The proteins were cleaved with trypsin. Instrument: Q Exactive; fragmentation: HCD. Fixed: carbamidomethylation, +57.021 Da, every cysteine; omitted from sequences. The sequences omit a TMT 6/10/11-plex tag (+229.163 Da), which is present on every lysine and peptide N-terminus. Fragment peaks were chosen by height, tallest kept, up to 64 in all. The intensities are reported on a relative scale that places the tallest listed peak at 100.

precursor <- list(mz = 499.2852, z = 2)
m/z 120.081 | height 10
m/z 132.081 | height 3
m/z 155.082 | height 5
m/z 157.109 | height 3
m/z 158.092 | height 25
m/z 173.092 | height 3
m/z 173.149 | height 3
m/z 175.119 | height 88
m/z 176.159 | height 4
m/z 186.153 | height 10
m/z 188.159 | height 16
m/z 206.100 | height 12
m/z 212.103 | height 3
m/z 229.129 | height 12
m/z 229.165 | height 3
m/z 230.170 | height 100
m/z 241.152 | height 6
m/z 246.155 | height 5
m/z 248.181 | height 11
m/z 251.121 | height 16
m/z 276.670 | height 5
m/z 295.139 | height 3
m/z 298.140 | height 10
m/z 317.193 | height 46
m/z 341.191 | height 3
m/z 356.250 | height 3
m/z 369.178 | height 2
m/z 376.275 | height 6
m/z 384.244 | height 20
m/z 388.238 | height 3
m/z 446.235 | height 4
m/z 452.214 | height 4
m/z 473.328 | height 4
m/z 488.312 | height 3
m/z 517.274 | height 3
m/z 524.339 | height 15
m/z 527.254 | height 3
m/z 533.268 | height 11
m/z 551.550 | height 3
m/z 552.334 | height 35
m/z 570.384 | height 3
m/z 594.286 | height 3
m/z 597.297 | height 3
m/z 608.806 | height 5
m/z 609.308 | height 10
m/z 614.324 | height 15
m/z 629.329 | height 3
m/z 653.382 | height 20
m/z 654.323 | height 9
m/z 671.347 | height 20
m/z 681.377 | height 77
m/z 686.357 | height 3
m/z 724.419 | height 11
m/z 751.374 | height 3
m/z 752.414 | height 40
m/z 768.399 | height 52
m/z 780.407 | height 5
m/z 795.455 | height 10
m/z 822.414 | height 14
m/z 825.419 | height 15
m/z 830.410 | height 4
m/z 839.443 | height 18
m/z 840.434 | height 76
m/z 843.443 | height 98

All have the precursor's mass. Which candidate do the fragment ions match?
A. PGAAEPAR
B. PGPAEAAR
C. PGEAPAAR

Chosen: B (PGPAEAAR). In terms of matched b and y ions, the counts are 6 for A, 11 for B and 8 for C.

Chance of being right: 99%
Fragment assignments: 230.170 intact tag, 175.119 y1, 681.377 b5, 317.193 y3, 752.414 b6, 552.334 b4, 158.092 y1-NH3, 384.244 b2, 653.382 a5, 671.347 y7, 524.339 a4, 614.324 y6, 229.129 y2-NH3, 724.419 a6, 298.140 int(PAE), 654.323 y7-NH3, 246.155 y2, 446.235 y4, 597.297 y6-NH3, 356.250 a2, 157.109 y1-H2O, 517.274 y5, 369.178 int(PAEA)